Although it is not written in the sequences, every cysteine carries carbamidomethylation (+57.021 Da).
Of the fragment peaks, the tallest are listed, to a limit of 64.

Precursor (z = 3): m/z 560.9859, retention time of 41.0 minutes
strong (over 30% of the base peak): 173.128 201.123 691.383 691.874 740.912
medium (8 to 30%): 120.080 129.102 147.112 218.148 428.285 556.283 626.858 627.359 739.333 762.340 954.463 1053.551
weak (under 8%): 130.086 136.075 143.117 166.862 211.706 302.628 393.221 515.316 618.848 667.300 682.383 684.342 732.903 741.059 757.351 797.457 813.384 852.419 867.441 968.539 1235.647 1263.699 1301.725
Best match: SLVEQRPAWVSPLAK
Reliability: 99%
Precursor mass error: -0.0 ppm | Matched intensity: 64% | From protein: Maestro heat-like repeat-containing protein family member 1 homolog (hpo-27, K8ERU3) | Protein positions: 1432-1446
Identified fragments:
129.10	y1-H2O
130.09	y1-NH3
147.11	y1
173.13	a2
201.12	b2
218.15	y2
428.29	y4
515.32	y5
626.86	y11²⁺
627.36	y11²⁺ isotope
691.38	y12²⁺
740.91	y13²⁺
797.46	y14²⁺
968.54	y9
1235.65	b11-H2O

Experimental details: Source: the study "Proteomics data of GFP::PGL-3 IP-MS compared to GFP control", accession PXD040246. The sample was obtained from Caenorhabditis elegans. Sample conditions: material: embryos; treatment: heat stress (26 °C); extract: GFP-Trap immunoprecipitation. Proteins were subjected to digestion with trypsin. Mass spectrometer Orbitrap Exploris 480, fragmentation HCD.